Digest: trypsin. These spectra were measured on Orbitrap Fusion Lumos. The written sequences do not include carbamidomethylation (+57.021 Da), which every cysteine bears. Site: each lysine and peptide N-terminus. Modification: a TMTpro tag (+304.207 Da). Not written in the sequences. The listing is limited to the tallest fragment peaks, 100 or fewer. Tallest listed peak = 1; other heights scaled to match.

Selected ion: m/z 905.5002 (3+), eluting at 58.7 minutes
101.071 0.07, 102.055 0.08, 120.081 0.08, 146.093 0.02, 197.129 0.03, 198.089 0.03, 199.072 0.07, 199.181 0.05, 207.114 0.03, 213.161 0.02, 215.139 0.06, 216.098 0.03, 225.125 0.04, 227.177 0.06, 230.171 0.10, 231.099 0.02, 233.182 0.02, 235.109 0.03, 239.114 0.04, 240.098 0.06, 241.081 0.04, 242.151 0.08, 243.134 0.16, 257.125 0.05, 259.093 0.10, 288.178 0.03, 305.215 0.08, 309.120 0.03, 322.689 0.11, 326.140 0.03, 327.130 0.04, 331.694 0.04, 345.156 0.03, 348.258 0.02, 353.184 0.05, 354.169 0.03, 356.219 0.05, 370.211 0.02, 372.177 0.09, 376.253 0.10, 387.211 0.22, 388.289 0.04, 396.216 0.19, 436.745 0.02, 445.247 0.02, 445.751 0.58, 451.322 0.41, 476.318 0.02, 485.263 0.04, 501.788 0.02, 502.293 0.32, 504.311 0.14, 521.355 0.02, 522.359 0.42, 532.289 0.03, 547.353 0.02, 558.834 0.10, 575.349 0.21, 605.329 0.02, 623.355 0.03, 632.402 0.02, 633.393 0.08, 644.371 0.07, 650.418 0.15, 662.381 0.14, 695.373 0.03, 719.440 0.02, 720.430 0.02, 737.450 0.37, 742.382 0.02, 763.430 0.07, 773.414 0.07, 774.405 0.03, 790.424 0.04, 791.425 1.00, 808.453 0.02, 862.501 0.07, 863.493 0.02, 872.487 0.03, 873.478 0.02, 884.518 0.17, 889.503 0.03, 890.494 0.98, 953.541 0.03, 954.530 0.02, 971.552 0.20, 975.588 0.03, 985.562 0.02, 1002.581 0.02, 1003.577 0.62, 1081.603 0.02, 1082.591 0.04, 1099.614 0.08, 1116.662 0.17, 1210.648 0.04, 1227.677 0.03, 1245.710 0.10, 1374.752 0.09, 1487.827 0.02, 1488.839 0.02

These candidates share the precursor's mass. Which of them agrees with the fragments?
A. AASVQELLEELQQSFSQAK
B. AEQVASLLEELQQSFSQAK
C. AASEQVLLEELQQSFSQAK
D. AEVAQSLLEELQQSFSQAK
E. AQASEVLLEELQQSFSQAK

Option E. Matched b and y ions per candidate: 16 for A, 15 for B, 16 for C, 15 for D and 19 for E.

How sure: 0.99
Fragment assignments: 791.425 (b5), 890.494 (b6), 1003.577 (b7), 522.359 (y2), 451.322 (y1), 737.450 (y4), 575.349 (b3), 971.552 (y6), 884.518 (y5), 1116.662 (b8), 243.134 (int. LE), 650.418 (y3), 662.381 (b4), 504.311 (b2), 1245.710 (b9), 259.093 (int. EE), 376.253 (b1), 372.177 (int. LEE), 1374.752 (b10), 1099.614 (y7), 120.081 (immonium F), 633.393 (y3-NH3), 242.151 (int. LQ), 102.055 (immonium E), 305.215 (intact tag), 862.501 (a6), 101.071 (immonium Q), 773.414 (b5-H2O), 644.371 (b4-H2O), 763.430 (a5), 215.139 (int. LE-CO), 227.177 (int. LL), 199.181 (int. LL-CO), 257.125 (int. QQ), 356.219 (int. LLE), 1082.591 (y7-NH3), 1210.648 (y8-NH3), 485.263 (int. LLEE), 225.125 (int. LE-H2O), 241.081 (int. EE-H2O), 216.098 (int. QS), 354.169 (int. LEE-H2O), 207.114 (int. SF-CO), 198.089 (int. QS-H2O), 774.405 (b5-NH3), 235.109 (int. SF), 1227.677 (y8), 872.487 (b6-H2O), 975.588 (a7), 953.541 (y6-H2O), 720.430 (y4-NH3), 719.440 (y4-H2O), 954.530 (y6-NH3), 1081.603 (y7-H2O), 370.211 (int. LQQ), 348.258 (a1), 231.099 (int. EE-CO), 605.329 (y8-H2O²⁺), 213.161 (int. VL), 985.562 (b7-H2O), 547.353 (a3), 1488.839 (b11 isotope), 476.318 (a2), 1487.827 (b11)